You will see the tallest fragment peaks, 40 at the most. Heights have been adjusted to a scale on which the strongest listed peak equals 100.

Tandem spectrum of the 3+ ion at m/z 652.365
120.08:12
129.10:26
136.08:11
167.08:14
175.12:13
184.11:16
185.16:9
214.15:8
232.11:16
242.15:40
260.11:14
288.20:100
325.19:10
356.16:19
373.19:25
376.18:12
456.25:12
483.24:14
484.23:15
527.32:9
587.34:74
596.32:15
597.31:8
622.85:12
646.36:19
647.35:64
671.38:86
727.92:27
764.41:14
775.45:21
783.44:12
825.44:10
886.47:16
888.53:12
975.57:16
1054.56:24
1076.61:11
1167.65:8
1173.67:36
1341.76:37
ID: QMLQLPAPTSLKPFDLR, confident, 99%
PTMs: none | Formula: C89H147N23O24S | Theoretical neutral mass: 1954.0710 Da | Protein: Uncharacterized protein (TGME49_314480, S8ER74) | Location: 576-592 | Measured neutral mass: 1954.073 Da | Order not shown by the fragments: Q1-M2, P13-D15
Fragment matches: [(288.20, "y2"), (671.38, "y12^2+"), (587.34, "y10^2+"), (647.35, "y5"), (242.15, "int LQ"), (1341.76, "y12"), (1173.67, "y10"), (727.92, "y13^2+"), (373.19, "b3"), (775.45, "y6"), (356.16, "b3-NH3"), (646.36, "p-H2O^3+"), (232.11, "a2"), (975.57, "y8"), (484.23, "b4-NH3"), (596.32, "b5-H2O"), (260.11, "b2"), (764.41, "b7-H2O"), (483.24, "b4-H2O"), (175.12, "y1"), (888.53, "y7"), (622.85, "y11^2+"), (783.44, "y14-NH3^2+"), (120.08, "immonium F"), (1076.61, "y9"), (825.44, "b15-H2O^2+"), (527.32, "int PTSLK"), (597.31, "b5-NH3"), (214.15, "int LQ-CO")]

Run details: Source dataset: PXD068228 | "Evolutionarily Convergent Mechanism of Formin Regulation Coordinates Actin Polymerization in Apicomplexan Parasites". Species of origin: Toxoplasma gondii ME49. Conditions of this sample: strain: ME49; extract: in-gel tryptic digest. Enzymatic digestion was performed using trypsin. The peptides were measured on Orbitrap Eclipse.